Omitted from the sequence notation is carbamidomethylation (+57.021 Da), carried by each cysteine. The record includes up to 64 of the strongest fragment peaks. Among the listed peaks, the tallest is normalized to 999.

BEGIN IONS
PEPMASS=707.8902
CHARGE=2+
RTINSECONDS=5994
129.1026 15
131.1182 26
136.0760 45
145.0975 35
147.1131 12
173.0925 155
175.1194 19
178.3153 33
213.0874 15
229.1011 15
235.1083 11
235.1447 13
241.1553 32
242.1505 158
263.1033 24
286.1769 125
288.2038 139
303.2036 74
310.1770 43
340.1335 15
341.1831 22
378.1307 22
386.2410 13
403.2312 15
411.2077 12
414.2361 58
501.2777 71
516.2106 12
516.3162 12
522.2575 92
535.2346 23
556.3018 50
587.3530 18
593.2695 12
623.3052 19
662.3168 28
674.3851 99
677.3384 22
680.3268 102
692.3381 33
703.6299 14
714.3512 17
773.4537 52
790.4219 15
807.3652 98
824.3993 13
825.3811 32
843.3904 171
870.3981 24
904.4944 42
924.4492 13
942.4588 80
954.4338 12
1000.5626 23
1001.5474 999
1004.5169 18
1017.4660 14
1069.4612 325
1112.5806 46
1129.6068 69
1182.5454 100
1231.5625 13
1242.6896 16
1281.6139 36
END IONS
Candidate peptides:
#1 TALQPMVSALN[Deamidated]IR [99%]
Modified residues: deamidation on N11
Chemical formula: C61H107N17O19S
Matched intensity: 55%
Protein: Uromodulin (UMOD, P07911)
Position in protein: 437-449
Precursor neutral mass: 1413.766 Da
Order taken from the database: T1-A2
Annotation:
y9	1001.55
int LQ	242.15
b2	173.09
y2	288.20
b3	286.18
y6	674.39
y9(2+)	501.28
y10	1129.61
b4	414.24
y7	773.45
y10-H2O(2+)	556.30
y10-NH3	1112.58
y8	904.49
a2	145.10
y1	175.12
y5	587.35
y11	1242.69
y3	403.23
int PM	229.10
a4	386.24
y4	516.32

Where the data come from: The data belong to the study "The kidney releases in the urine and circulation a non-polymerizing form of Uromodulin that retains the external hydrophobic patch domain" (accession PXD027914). Species: Homo sapiens. Sample details: method: Orbitrap Fusion Lumos, trypsin digest, EThcD. The protease used was trypsin. Fragmentation was done with HCD.